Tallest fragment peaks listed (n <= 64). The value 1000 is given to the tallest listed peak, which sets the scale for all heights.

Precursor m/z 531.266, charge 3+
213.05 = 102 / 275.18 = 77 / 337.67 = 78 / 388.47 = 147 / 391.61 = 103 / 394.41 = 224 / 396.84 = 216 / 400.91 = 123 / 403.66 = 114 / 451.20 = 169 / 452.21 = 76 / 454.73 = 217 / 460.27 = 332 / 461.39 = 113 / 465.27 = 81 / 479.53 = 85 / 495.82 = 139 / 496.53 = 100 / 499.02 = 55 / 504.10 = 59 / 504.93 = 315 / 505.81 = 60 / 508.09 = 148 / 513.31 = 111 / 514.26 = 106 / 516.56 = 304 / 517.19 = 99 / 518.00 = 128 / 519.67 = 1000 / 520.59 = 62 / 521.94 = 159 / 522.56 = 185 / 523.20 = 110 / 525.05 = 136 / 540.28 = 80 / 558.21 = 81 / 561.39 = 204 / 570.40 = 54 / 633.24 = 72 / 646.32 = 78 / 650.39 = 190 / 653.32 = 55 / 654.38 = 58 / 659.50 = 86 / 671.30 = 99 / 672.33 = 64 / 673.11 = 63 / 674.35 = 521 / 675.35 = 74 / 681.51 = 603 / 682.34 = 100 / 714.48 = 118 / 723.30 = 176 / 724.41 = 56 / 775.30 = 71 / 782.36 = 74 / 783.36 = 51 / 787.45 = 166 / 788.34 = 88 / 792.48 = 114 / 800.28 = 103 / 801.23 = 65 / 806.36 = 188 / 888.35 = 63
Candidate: ETPTELEFEQIQK
ID confidence: 99%
Modified residues: none | Chemical formula: C70H110N16O26 | Calculated monoisotopic mass: 1590.7777 Da | Taxon: Eubacterium limosum | Neutral mass: 1590.776 Da | Order taken from the database: E1-T2, P3-E5, F8-E9, Q10-I11, Q12-K13
Interpreted peaks:
ion	m/z
b2-H2O	213.05
y2	275.18
y6^2	396.84
b7^2	400.91
b8-H2O^2	465.27
y4	516.56
y8^2	518.00
b5-H2O	540.28
b5	558.21
b11-H2O^2	650.39
b6-H2O	653.32
b11^2	659.50
b6	671.30
y11^2	681.51
b12-H2O^2	714.48
b7-H2O	782.36
y6	792.48
b7	800.28
b7 isotope	801.23

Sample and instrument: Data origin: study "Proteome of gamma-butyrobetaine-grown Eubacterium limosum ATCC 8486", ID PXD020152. The analysed material came from Eubacterium limosum. The sample: strain: ATCC 8486; genome: CP019962.1; material: cells; treatment: gamma-butyrobetaine as growth substrate; dose: 50 mM; medium: defined anaerobic low salt medium. Digestion enzyme: trypsin. Measured on Orbitrap Fusion. Fragment masses are of low resolution, good to about 0.5 m/z.